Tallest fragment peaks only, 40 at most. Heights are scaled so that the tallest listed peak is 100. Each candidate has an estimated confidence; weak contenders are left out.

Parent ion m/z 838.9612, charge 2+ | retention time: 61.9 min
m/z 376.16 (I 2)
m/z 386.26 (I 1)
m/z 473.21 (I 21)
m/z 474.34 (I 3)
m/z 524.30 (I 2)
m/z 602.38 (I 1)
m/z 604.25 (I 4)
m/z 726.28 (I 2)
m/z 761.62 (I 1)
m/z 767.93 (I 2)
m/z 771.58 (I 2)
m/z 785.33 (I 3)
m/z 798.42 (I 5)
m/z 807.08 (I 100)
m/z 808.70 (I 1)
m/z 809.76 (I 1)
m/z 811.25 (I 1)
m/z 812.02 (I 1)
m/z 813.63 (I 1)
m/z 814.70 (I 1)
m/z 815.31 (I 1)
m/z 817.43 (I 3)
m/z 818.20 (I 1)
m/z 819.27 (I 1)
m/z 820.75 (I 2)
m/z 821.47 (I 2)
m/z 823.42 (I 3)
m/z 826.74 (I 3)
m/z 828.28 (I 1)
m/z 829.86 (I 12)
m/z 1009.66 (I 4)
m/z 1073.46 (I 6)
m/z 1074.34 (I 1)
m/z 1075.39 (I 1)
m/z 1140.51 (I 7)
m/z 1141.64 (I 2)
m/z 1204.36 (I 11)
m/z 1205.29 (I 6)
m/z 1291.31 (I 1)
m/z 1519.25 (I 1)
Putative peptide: [TMT6plex]-GVSMPNM[Oxidation]LEPK[TMT6plex]
Confidence in the match: secure, 99%
Modified residues: a TMT 6/10/11-plex tag on the N-terminus, oxidation on M7 and a TMT 6/10/11-plex tag on K11 | Elemental formula: C67[13C]8H127N15[15N]2O21S2 | Error: +2.1 ppm | Matched intensity: 28% | Cleavages seen: 3 of 10 | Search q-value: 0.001 | Neutral mass: 1675.908 Da
Explained peaks: 376.16 is y1, 1073.46 is y7, 604.25 is b4, 815.31 is b6, 798.42 is b6-NH3, 473.21 is b3 or y2, 1204.36 is b9 or y8, 829.86 is precursor-H2O++, 1074.34 is y7 13C

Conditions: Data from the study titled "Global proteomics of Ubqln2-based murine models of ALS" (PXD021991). Organisms in this study: Homo sapiens and Mus musculus. Conditions of this sample: material: hippocampus; tmt channels: Ubqln2 knockout and wild type littermates mixed; method: TMT10-plex SPS-MS3, Orbitrap Fusion; fraction: 1. The digestion used trypsin. MS2 fragmentation method: CID. Expect fragment mass errors of up to 0.5 m/z.